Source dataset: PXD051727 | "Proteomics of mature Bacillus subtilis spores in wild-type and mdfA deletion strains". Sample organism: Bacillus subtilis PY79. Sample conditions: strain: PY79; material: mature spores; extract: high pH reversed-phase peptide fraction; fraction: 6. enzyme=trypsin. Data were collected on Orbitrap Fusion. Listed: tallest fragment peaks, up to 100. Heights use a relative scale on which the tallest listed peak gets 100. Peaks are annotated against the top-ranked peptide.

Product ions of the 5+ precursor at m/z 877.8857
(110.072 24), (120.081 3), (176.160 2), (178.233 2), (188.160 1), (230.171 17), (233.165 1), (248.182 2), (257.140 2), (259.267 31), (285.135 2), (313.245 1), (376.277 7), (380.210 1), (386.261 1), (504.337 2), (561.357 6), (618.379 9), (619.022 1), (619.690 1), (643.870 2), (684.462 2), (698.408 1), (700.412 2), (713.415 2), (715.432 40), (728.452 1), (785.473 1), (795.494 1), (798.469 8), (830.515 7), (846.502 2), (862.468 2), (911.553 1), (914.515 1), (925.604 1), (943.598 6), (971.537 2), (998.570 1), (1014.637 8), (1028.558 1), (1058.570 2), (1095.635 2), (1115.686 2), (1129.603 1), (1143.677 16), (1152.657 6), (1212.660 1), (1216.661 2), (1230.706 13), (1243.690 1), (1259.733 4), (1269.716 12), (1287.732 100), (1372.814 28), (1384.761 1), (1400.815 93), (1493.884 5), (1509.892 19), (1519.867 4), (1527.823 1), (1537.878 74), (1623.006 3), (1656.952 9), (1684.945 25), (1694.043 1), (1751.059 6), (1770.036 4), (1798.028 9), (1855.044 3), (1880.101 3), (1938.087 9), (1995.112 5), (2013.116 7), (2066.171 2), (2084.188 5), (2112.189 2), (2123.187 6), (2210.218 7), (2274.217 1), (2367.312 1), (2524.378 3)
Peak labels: {"376.277": "y1+ +K[TMT6plex]", "504.337": "y2+ +Q", "561.357": "y3+ +G", "618.379": "y4+ +G", "715.432": "y5+ +P", "862.468": "y6+ +M[Oxidation]", "1216.661": "y10+", "2274.217": "y19+", "830.515": "b3+ +[TMT6plex]-NK[TMT6plex]E", "943.598": "b4+ +L", "1014.637": "b5+ +A", "1143.677": "b6+ +E", "1230.706": "b7+ +S", "1287.732": "b8+ +G", "1400.815": "b9+ +I", "1537.878": "b10+ +H", "1684.945": "b11+ +F", "1798.028": "b12+ +I", "1855.044": "b13+ +G", "619.022": "b13+++", "2013.116": "b15+ +TG", "2112.189": "b16+ +V", "698.408": "y5-NH3+", "798.469": "y6-CH4SO+", "911.553": "y7-CH4SO+", "1095.635": "y9-CH4SO+", "1152.657": "y10-CH4SO+", "1623.006": "y12-CH4SO+", "1694.043": "y13-CH4SO+", "1751.059": "y14-CH4SO+", "1880.101": "y15-CH4SO+", "1028.558": "y16-NH3++", "2066.171": "y17-CH4SO+", "2123.187": "y18-CH4SO+", "2210.218": "y19-CH4SO+", "2524.378": "y23-CH4SO+", "1269.716": "b8-H2O+", "1519.867": "b10-H2O+", "1938.087": "b14-H2O+", "1995.112": "b15-H2O+", "1212.660": "b20-H2O++", "1115.686": "a6+", "1259.733": "a8+", "1372.814": "a9+", "1656.952": "a11+", "1770.036": "a12+", "2084.188": "a16+", "257.140": "int HF-CO", "285.135": "int HF", "110.072": "Imm-H", "120.081": "Imm-F", "230.171": "tag ion"}
Rank 1: [TMT6plex]-NK[TMT6plex]ELAESGIHFIGTGVSGGEEGALK[TMT6plex]GPSIM[Oxidation]PGGQK[TMT6plex]
ID confidence: 99%
Next best: nothing close
Formula: C181[13C]16H322N46[15N]4O59S
Precursor mass error: +1.1 ppm
Matched intensity: 87%
Bond coverage: 20 of 34
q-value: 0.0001
Organism: Bacillus subtilis